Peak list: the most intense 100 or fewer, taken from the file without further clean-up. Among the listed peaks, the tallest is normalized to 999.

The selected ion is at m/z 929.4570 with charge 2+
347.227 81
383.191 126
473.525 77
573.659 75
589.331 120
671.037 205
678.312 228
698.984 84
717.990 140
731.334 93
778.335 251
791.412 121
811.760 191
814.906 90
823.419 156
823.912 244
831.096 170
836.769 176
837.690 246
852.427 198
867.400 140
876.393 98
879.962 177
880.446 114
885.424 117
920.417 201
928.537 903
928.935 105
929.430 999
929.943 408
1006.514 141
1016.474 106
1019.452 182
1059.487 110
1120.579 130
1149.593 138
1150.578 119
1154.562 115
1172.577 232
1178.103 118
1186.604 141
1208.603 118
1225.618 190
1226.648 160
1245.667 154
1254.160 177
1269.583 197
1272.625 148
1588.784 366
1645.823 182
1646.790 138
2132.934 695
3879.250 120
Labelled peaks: b5 589.33 | y6 678.31 | y7 791.41 | y10 1154.56 | y11 1269.58
Top hit: LTFNIDAEYISSNNTR (0.90)
Modifications: none
Elemental formula: C80H124N22O29
Mass error: +4.8 ppm
Matched intensity: 7%
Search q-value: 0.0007
From protein: Iron complex outermembrane recepter protein (SAMN05444388_10524, A0A1M5NJI6)
Location: 316-331
Neutral mass: 1856.899 Da
Order not fixed by the main ion series: L1-I5, A7-Y9, S11-R16

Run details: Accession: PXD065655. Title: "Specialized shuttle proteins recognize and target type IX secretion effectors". The specimen is from Flavobacterium johnsoniae. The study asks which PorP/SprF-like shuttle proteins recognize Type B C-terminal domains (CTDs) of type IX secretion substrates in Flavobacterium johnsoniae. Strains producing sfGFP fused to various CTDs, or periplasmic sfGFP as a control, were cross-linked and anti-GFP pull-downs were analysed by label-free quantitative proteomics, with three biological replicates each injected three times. Proteins were cut into peptides with trypsin. Source instrument: Q Exactive Plus. Note that fragments of known charge are reported as if singly charged.